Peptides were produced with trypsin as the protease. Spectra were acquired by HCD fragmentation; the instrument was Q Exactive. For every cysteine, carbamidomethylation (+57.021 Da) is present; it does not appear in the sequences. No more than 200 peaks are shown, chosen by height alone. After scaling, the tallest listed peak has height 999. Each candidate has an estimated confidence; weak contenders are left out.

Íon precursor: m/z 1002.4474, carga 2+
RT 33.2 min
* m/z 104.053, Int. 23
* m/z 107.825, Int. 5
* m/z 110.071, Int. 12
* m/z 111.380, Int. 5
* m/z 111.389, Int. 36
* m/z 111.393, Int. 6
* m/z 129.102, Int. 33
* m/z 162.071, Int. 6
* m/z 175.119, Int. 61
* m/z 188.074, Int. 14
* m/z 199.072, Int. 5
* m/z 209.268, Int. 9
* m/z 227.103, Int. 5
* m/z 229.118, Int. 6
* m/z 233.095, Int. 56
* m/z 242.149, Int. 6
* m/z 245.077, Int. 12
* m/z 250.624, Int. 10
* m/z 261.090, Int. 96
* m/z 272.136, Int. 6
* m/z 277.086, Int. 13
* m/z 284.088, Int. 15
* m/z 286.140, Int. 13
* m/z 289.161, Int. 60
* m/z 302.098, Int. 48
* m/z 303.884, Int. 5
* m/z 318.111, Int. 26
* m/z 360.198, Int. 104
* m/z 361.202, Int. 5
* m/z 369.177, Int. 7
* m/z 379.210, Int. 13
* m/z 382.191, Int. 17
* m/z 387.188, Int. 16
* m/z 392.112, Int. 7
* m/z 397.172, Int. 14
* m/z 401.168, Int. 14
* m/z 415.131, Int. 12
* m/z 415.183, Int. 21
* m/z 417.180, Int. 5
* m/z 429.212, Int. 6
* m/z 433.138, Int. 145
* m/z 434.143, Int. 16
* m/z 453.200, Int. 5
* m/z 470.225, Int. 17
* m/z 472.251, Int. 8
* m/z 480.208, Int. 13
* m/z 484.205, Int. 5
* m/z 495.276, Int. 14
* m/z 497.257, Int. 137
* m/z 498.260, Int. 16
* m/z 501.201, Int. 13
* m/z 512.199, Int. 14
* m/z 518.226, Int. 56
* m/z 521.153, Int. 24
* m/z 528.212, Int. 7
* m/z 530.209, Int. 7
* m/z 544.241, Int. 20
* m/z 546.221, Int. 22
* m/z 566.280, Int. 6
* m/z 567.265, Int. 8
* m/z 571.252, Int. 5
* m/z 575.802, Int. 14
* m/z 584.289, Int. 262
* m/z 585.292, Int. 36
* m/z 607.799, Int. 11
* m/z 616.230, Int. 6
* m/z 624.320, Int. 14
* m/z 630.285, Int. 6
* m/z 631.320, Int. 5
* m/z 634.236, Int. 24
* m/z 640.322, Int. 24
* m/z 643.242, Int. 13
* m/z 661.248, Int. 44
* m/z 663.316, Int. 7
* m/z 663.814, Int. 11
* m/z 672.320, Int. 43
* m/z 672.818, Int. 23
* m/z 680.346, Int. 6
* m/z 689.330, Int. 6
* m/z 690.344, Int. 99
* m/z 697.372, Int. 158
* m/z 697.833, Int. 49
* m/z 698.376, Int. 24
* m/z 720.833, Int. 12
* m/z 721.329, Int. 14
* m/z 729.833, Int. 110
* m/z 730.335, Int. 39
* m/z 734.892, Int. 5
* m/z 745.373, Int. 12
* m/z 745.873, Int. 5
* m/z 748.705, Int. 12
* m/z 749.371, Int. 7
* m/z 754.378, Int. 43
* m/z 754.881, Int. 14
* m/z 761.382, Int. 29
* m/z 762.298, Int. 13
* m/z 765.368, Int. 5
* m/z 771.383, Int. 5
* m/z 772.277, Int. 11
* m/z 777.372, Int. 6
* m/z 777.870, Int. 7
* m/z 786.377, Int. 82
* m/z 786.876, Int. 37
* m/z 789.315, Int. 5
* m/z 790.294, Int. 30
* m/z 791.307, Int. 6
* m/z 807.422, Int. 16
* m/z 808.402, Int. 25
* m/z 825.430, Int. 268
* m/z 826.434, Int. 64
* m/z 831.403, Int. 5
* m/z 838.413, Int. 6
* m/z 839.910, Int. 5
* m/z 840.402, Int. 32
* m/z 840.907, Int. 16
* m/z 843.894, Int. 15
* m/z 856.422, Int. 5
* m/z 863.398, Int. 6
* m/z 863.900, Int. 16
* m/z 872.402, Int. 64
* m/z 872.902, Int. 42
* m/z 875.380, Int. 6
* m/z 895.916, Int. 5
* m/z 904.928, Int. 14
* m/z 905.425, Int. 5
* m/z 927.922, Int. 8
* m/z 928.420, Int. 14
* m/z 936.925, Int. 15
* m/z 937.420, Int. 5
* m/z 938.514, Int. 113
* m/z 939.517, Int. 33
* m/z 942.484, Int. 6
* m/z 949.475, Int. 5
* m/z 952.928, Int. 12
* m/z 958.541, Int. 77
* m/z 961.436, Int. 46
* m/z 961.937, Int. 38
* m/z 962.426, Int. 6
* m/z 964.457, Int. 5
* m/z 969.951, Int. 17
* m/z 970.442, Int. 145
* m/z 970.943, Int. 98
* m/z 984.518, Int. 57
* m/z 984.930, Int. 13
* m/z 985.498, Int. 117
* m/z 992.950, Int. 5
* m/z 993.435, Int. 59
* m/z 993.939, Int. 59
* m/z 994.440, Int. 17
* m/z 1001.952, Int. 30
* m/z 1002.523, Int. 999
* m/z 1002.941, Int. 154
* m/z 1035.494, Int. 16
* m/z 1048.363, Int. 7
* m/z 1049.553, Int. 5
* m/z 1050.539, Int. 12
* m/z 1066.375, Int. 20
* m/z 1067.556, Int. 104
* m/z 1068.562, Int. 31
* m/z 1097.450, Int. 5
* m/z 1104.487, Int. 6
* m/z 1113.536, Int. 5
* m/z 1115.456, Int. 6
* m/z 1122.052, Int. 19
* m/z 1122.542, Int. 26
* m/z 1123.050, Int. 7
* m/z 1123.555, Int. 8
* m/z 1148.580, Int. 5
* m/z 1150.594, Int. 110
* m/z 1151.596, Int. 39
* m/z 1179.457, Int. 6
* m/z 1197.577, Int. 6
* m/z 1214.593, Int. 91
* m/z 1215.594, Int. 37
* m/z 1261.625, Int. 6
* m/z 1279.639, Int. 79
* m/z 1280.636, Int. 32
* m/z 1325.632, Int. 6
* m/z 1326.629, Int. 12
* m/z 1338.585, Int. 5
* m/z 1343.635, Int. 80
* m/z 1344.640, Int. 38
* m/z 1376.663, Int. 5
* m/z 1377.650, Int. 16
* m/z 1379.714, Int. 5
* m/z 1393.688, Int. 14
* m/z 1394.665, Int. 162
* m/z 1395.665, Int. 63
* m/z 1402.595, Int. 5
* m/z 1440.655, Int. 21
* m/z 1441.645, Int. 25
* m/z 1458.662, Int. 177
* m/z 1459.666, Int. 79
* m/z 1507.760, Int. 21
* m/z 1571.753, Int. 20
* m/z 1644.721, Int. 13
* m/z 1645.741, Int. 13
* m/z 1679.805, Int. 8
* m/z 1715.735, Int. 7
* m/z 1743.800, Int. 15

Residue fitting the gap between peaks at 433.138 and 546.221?
For a gap of 113.083, the match is leucine or isoleucine (L/I), with residue mass 113.084.

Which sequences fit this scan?
1. MEGDLN[Deamidated]EM[Oxidation]EIQLSHANR - 0.99

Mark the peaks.
  104.053 imm. M
  110.071 imm. H
  175.119 y1
  229.118 int DL
  233.095 a2
  242.149 int IQ
  245.077 int N[Deamidated]E
  261.090 b2
  272.136 y2-NH3
  277.086 int EM[Oxidation]
  284.088 int EGD-H2O
  286.140 int GDL
  289.161 y2
  302.098 int EGD
  318.111 b3
  360.198 y3
  361.202 y3 13C
  392.112 int N[Deamidated]EM[Oxidation]
  401.168 int GDLN[Deamidated]
  415.131 b4-H2O
  415.183 int EGDL
  433.138 b4
  434.143 b4 13C
  497.257 y4
  498.260 y4 13C
  518.226 a5
  521.153 int N[Deamidated]EM[Oxidation]E
  528.212 b5-H2O
  546.221 b5
  566.280 y5-H2O
  567.265 y5-NH3
  575.802 y10-CH4SO^2+
  584.289 y5
  585.292 y5 13C
  607.799 y10^2+
  640.322 y11-CH4SO^2+
  643.242 b6-H2O
  661.248 b6
  663.316 y11-H2O^2+
  663.814 y11-NH3^2+
  672.320 y11^2+
  672.818 y11^2+ 13C
  680.346 y6-NH3
  697.372 y6
  697.833 y12-CH4SO^2+
  698.376 y6 13C
  720.833 y12-H2O^2+
  721.329 y12-H2O^2+ 13C
  729.833 y12^2+
  730.335 y12^2+ 13C
  754.378 y13-CH4SO^2+
  754.881 y13-CH4SO^2+ 13C
  762.298 a7
  772.277 b7-H2O
  777.372 y13-H2O^2+
  777.870 y13-NH3^2+
  786.377 y13^2+
  786.876 y13^2+ 13C
  790.294 b7
  807.422 y7-H2O
  808.402 y7-NH3
  825.430 y7
  826.434 y7 13C
  840.402 y15-CH4SO^2+
  840.907 y15-CH4SO^2+ 13C
  843.894 y14^2+
  863.398 y15-H2O^2+
  872.402 y15^2+
  872.902 y15^2+ 13C
  904.928 y16-CH4SO^2+
  905.425 y16-CH4SO^2+ 13C
  927.922 y16-H2O^2+
  928.420 y16-H2O^2+ 13C
  936.925 y16^2+
  937.420 y16^2+ 13C
  938.514 y8
  939.517 y8 13C
  970.442 precursor-CH4SO^2+
  970.943 precursor-CH4SO^2+ 13C
  993.435 precursor-H2O^2+
  993.939 precursor-H2O^2+ 13C
  994.440 precursor-H2O^2+ 13C2
  1048.363 b9-H2O
  1049.553 y9-H2O
  1050.539 y9-NH3
  1066.375 b9
  1067.556 y9
  1068.562 y9 13C
  1115.456 b10-CH4SO
  1150.594 y10-CH4SO
  1151.596 y10-CH4SO 13C
  1179.457 b10
  1214.593 y10
  1215.594 y10 13C
  1279.639 y11-CH4SO
  1280.636 y11-CH4SO 13C
  1325.632 y11-H2O
  1343.635 y11
  1344.640 y11 13C
  1394.665 y12-CH4SO
  1395.665 y12-CH4SO 13C
  1402.595 b12-H2O
  1440.655 y12-H2O
  1441.645 y12-NH3
  1458.662 y12
  1459.666 y12 13C
  1571.753 y13
  1679.805 y15-CH4SO
  1715.735 b15
  1743.800 y15